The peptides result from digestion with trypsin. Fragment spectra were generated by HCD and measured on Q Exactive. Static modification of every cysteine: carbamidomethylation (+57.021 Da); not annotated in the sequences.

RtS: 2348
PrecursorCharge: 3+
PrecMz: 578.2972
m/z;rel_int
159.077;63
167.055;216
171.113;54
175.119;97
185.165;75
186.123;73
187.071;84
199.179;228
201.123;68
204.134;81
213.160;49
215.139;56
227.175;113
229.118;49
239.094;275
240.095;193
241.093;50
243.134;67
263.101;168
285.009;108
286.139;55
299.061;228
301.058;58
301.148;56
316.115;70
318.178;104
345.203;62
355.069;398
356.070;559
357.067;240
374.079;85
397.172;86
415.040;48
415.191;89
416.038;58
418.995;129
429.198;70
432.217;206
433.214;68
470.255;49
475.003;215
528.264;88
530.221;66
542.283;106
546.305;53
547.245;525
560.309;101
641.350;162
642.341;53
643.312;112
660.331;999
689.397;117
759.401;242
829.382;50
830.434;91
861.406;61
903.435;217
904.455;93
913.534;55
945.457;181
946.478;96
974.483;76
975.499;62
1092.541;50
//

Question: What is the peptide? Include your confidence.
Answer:
- ILEGEVFDAVLDNNGK	0.99

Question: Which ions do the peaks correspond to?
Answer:
| m/z | ion |
|---|---|
| 204.134 | y2 |
| 318.178 | y3 |
| 432.217 | y4 |
| 547.245 | y5 |
| 660.331 | y6 |
| 759.401 | y7 |
| 830.434 | y8 |
| 945.457 | y9 |
| 1092.541 | y10 |
| 227.175 | b2 |
| 542.283 | b5 |
| 641.350 | b6 |
| 903.435 | b8 |
| 974.483 | b9 |
| 186.123 | y2-H2O |
| 301.148 | y3-NH3 |
| 415.191 | y4-NH3 |
| 530.221 | y5-NH3 |
| 643.312 | y6-NH3 |
| 199.179 | a2 |
| 159.077 | int EG-CO |
| 171.113 | int AV |
| 185.165 | int VL-CO |
| 187.071 | int EG |
| 201.123 | int EV-CO |
| 213.160 | int VL |
| 215.139 | int LE-CO |
| 229.118 | int EV |
| 243.134 | int LE |
| 263.101 | int FD |
| 286.139 | int GEV |
| 316.115 | int EGE |
| 429.198 | int LEGE |

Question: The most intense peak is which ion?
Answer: m/z 660.331: y6, the last 6 residues (LDNNGK), charge 1+.

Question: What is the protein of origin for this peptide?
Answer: Chloroplast stem-loop binding protein of 41 kDa a, chloroplastic (LOC104242851, A0A1U7YBU4, Nicotiana sylvestris), residues 148 to 163; the same sequence is also encoded elsewhere (other genes: 3).

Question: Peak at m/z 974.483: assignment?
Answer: m/z 974.483 is identified as b9, representing the first 9 residues (ILEGEVFDA), charge 1+.